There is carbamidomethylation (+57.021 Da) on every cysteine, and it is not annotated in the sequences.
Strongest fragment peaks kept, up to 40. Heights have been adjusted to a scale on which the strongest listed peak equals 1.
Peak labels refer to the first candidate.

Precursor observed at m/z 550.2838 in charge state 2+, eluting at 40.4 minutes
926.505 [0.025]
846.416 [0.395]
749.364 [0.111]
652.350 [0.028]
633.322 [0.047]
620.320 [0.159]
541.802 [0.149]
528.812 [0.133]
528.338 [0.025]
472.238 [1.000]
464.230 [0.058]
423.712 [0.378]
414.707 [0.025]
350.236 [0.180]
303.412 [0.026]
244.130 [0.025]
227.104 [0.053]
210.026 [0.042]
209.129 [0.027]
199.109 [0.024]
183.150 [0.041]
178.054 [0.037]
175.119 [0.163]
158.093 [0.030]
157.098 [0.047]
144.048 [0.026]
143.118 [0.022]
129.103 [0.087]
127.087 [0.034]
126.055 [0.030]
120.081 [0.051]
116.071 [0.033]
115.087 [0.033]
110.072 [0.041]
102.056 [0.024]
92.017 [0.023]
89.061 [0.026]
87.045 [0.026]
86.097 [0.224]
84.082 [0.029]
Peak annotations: {"y1 +R": 175.119, "y4 +AMS": 464.230, "y6 +GV": 620.320, "y7 +E": 749.364, "y8 +P": 846.416, "y8^2": 423.712, "y9^2 +P": 472.238, "b1 +(+43.01)-L": 157.098, "y1-NH3": 158.093, "y8-H2O^2": 414.707, "a1": 129.103, "internal PE-CO": 199.109, "internal PE": 227.104, "immonium L/I": 86.097, "immonium E": 102.056}
Suggested sequence: (+43.01)-LPPEGVAMSR, probability 0.90
Modified residues: carbamylation on the N-terminus
Mass error: +3.5 ppm
Share of listed intensity explained: 71%
Bonds covered: 6 of 9
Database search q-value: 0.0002
Protein's organism: Candidatus Nitrospira
Observed mass: 1098.553 Da

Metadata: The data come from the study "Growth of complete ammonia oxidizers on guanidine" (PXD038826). Derived from Candidatus Nitrospira inopinata. Cells lysed in urea/thiourea, reduced with DTT, alkylated with iodoacetamide, trypsin digested, desalted on C18 ZipTips; nanoLC-MS on Q Exactive HF, Orbitrap MS 350-1550 m/z at 120,000 resolution. The proteins had been digested by trypsin. Instrument and fragmentation method: Q Exactive HF, HCD.